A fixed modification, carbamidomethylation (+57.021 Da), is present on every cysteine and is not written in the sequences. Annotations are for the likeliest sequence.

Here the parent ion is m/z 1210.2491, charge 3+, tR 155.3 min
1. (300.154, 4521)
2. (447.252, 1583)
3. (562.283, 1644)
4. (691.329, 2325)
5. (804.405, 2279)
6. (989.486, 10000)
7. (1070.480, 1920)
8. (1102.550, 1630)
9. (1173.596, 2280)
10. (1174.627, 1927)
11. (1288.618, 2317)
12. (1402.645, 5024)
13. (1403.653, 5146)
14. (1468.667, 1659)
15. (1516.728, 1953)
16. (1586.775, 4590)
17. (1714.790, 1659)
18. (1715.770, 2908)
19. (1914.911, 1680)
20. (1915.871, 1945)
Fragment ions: y4 = 447.252, y5 = 562.283, y6 = 691.329, y7 = 804.405, y9 = 989.486, y10 = 1102.550, y11 = 1173.596, y12 = 1288.618, y15 = 1586.775, b3 = 300.154, b13 = 1468.667, b15 = 1714.790, b17 = 1914.911
Possible sequences: {"EAVVDPDDRETLQDMTVQAINDALGQIEDATQK": "probable"}
PTMs: none | Theoretical neutral mass: 3627.7210 Da | Share of listed intensity explained: 65% | Bonds covered: 13 of 32 | From protein: Nucleoid-associated protein SMU_394c (SMU_394c, Q8DVS3) | Residues: 56-88 | Residues the ladder does not order: E1-V3, V4-Q13, D14-M15, T16-V17, A19-N21, G25-Q26, A30-K33

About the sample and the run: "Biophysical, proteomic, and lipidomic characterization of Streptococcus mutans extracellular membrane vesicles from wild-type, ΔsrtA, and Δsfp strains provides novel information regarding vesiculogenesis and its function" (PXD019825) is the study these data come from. The sample was sourced from Streptococcus mutans serotype C. Sample conditions: material: cytoplasmic membrane; medium: Terleckyj defined medium; genotype: srtA deletion. Digested with trypsin. Mass spectrometer: Q Exactive HF.